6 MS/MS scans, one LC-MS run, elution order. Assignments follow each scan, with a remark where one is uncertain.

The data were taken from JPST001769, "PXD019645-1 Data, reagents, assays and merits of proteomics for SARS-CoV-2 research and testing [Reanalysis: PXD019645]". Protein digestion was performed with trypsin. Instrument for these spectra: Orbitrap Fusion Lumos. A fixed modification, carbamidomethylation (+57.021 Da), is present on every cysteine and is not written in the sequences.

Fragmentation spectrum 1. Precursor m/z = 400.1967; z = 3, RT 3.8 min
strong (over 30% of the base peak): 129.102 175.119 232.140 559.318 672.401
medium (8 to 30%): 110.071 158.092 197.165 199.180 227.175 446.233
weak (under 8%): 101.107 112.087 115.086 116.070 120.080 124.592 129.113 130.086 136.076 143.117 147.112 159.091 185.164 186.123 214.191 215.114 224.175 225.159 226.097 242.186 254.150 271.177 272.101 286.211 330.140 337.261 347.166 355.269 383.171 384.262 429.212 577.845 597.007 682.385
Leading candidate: no reliable match

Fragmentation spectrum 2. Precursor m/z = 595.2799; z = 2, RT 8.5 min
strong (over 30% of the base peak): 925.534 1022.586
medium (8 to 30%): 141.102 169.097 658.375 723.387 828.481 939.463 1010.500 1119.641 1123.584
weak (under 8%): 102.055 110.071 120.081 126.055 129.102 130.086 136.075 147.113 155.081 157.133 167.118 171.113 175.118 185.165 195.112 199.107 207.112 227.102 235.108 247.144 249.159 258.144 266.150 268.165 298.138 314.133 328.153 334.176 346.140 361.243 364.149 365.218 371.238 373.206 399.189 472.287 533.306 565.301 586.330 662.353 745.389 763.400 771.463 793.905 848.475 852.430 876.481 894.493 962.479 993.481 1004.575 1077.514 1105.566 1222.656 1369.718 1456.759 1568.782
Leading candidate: unidentified

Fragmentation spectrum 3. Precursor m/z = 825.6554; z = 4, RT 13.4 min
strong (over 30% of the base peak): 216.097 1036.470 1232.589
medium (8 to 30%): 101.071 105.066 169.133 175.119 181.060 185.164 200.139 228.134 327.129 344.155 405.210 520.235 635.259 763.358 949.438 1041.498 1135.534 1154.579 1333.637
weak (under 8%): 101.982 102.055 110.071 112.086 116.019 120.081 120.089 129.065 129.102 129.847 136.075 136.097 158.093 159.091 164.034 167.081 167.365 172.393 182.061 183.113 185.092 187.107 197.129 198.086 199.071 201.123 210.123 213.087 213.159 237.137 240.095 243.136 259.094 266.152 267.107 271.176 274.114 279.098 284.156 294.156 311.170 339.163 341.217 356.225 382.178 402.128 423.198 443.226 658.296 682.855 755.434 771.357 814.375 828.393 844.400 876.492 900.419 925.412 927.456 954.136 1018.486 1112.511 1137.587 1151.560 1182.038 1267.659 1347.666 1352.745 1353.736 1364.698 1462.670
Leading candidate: unidentified

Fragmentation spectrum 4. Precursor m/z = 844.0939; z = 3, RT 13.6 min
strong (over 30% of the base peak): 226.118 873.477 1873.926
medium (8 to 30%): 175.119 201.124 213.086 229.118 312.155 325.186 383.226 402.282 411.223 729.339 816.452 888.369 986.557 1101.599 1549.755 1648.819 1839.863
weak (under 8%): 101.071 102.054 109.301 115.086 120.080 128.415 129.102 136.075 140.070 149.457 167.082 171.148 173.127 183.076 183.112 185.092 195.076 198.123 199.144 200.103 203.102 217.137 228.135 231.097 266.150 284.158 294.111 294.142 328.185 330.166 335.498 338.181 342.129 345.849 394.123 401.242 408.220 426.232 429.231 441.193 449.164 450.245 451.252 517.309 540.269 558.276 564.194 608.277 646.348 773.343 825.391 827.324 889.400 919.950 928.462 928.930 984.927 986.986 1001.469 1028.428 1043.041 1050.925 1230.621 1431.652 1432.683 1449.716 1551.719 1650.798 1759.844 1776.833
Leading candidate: no reliable match

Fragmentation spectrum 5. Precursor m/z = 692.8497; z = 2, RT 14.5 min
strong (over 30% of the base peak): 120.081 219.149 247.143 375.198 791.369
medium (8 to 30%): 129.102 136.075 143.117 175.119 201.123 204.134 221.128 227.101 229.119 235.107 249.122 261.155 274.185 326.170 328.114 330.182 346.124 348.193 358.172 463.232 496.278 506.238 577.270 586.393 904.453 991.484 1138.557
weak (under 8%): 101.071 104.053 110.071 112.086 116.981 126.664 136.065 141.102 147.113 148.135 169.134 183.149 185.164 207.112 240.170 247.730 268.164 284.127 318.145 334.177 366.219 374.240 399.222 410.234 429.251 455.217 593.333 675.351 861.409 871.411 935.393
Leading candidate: no confident match

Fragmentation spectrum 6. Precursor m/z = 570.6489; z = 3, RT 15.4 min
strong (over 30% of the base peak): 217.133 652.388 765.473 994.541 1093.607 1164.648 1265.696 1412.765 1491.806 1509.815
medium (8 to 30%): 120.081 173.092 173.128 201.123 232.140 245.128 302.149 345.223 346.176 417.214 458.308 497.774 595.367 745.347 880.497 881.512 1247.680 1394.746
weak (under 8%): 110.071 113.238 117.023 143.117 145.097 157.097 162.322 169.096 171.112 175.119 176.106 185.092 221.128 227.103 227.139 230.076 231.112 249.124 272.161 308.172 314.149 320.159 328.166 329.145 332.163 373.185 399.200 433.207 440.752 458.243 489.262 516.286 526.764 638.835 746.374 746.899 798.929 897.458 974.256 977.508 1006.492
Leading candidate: unidentified